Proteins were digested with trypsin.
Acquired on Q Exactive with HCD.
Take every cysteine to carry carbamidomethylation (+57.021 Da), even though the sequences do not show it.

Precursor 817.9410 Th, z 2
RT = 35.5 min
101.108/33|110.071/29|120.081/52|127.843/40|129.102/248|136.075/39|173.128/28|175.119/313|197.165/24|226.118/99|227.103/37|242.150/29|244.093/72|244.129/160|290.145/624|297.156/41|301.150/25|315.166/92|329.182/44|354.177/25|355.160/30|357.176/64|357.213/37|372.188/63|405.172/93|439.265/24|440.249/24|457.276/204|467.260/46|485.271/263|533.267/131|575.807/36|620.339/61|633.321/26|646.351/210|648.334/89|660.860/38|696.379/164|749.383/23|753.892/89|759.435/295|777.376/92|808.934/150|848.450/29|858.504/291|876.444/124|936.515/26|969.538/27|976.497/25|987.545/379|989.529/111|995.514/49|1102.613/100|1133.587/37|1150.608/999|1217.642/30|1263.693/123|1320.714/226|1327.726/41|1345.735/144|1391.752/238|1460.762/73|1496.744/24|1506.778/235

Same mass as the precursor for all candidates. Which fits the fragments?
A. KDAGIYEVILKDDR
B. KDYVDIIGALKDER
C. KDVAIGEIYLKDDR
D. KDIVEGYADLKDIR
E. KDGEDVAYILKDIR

A, that is, KDAGIYEVILKDDR.

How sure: 0.99
Fragment matches:
175.12  y1
290.15  y2
405.17  y3
533.27  y4
646.35  y5
759.44  y6
858.50  y7
987.55  y8
1150.61  y9
575.81  y9 2+
1263.69  y10
1320.71  y11
660.86  y11 2+
1391.75  y12
696.38  y12 2+
1506.78  y13
753.89  y13 2+
244.13  b2
315.17  b3
372.19  b4
485.27  b5
648.33  b6
777.38  b7
876.44  b8
989.53  b9
1102.61  b10
1345.74  b12
1460.76  b13
969.54  y8-H2O
1133.59  y9-NH3
226.12  b2-H2O
227.10  b2-NH3
297.16  b3-H2O
354.18  b4-H2O
355.16  b4-NH3
467.26  b5-H2O
1327.73  b12-H2O
101.11  a1
457.28  a5
620.34  a6
749.38  a7
848.45  a8
808.93  prec-H2O 2+
242.15  int AGI
244.09  int DAG
357.18  int DAGI
357.21  int LKD
136.08  imm Y